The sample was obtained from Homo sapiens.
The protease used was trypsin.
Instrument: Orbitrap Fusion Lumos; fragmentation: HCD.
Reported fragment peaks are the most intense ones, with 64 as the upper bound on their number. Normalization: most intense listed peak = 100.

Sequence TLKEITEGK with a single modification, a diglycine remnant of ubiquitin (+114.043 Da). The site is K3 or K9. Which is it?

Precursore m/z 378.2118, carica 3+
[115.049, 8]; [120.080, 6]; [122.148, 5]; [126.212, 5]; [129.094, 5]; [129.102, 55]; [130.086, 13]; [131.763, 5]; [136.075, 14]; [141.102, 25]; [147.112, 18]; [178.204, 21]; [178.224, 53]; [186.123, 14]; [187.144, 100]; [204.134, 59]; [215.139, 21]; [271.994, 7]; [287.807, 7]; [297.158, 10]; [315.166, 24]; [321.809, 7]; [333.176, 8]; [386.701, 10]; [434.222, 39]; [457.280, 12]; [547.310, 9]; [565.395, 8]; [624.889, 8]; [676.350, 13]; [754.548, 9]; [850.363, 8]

y1 at 147.112, y2 at 204.134 and y4 at 434.222 can be matched with the modification on K3, but not with it on K9. The position is K3, as in TLK(gg)EITEGK.

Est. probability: 0.99
What each peak is: 129.102 y1-H2O | 130.086 y1-NH3 | 147.112 y1 | 186.123 y2-H2O | 187.144 a2 | 204.134 y2 | 215.139 b2 | 315.166 y3-H2O | 333.176 y3 | 434.222 y4 | 457.280 b3 | 547.310 y5 | 676.350 y6